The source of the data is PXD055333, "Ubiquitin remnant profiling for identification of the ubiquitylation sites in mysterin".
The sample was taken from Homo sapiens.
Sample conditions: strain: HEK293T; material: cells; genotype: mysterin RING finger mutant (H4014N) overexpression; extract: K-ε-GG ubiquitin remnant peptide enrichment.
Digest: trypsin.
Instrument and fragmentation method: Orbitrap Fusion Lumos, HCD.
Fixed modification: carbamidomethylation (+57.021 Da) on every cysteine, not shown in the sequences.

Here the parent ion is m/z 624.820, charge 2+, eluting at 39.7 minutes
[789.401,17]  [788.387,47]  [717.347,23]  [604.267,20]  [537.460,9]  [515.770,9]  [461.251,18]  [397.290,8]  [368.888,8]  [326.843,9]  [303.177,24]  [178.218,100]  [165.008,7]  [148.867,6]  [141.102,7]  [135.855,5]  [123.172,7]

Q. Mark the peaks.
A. 303.177: y2 | 461.251: b3 | 515.770: y8²⁺ | 604.267: y5 | 717.347: y6 | 788.387: y7

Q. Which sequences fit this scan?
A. FAK[+114.0429]AIADDQR
Chance of being right: 99%

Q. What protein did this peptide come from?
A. Ubiquitin conjugation factor E4 B (UBE4B, O95155), residues 1167 to 1176.